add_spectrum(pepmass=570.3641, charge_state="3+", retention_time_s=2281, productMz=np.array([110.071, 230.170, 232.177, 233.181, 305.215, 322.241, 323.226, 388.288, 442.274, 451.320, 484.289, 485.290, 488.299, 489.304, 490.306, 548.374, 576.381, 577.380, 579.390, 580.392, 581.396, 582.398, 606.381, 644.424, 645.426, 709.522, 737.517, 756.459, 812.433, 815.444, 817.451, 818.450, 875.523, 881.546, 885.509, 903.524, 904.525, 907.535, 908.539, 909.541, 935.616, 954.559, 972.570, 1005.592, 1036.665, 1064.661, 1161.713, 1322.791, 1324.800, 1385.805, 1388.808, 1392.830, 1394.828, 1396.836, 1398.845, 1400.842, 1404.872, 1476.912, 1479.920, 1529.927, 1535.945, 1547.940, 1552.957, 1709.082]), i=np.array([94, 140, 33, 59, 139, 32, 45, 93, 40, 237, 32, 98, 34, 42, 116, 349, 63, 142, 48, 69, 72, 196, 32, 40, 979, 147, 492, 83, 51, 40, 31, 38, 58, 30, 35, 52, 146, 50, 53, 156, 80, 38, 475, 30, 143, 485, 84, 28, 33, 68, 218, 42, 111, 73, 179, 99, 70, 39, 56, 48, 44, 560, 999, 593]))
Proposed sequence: (+304.21)-K(+304.21)PTEPPK(+304.21)
Assignment confidence: almost certain, 99%
Mods: a TMTpro tag on the N-terminus, a TMTpro tag on K1 and a TMTpro tag on K7
Elemental formula: C60[13C]21H136N12[15N]6O20
Calculated monoisotopic mass: 1708.0705 Da
Precursor error: -0.0 ppm
Explained intensity: 47%
Source protein: Family with sequence similarity 193, member A (Fam193a, D3ZIG8)
Species: Rattus norvegicus
Measured neutral mass: 1708.070 Da
Interpreted peaks:
- 305.215: cleaved tag
- 451.320: y1
- 548.374: y2
- 645.426: y3
- 709.522: a1
- 737.517: b1
- 756.459: y4-H2O
- 875.523: y5
- 935.616: b3
- 954.559: y6-H2O
- 972.570: y6
- 1036.665: a4
- 1064.661: b4
- 1161.713: b5
- 1709.082: p

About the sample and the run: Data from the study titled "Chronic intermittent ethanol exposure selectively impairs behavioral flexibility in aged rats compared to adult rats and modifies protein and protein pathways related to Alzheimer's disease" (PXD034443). Origin (species): Rattus norvegicus. Experimental condition: material: hippocampus; time: young adult (8 weeks old at start); tmt mix: ethanol gavage and water gavage rats; fraction: 11. The digest was prepared with trypsin. Acquired on Q Exactive HF.